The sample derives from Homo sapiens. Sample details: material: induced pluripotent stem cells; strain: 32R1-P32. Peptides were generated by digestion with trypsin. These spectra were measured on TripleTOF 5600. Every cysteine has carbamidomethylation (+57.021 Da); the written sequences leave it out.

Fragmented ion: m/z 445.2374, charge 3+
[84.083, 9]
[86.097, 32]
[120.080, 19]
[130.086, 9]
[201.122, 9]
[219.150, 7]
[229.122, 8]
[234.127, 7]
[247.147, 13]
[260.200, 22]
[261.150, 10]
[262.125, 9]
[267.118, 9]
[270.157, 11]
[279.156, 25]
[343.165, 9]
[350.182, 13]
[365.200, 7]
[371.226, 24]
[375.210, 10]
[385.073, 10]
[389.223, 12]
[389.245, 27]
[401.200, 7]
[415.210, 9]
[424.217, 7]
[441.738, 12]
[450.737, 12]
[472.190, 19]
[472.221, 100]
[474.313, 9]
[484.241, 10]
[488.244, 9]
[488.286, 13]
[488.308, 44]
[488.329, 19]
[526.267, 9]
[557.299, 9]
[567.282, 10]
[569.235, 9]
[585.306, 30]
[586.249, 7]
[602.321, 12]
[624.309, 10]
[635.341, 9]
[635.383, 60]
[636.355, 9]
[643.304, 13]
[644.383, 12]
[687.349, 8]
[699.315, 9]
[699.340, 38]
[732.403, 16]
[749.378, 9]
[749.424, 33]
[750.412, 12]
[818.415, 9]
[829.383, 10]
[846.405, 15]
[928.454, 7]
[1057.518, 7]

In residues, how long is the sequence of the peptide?
11 residues in total.

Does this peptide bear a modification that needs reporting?
No reportable modification.

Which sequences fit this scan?
* GREEINFVEIK (99%)

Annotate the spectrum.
[(260.200, "y2"), (389.245, "y3"), (488.308, "y4"), (635.383, "y5"), (749.424, "y6"), (375.210, "y6(2+)"), (472.221, "b4"), (585.306, "b5"), (699.340, "b6"), (350.182, "b6(2+)"), (846.405, "b7"), (130.086, "y1-NH3"), (371.226, "y3-H2O"), (732.403, "y6-NH3"), (567.282, "b5-H2O"), (829.383, "b7-NH3"), (928.454, "b8-NH3"), (1057.518, "b9-NH3"), (219.150, "internal FV-CO"), (229.122, "internal VE"), (247.147, "internal FV"), (86.097, "immonium L/I"), (120.080, "immonium F")]

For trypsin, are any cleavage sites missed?
The missed-cleavage count is 1, with no cut after R2.

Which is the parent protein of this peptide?
Proline-rich protein PRCC (PRCC, Q92733), residues 404 to 414.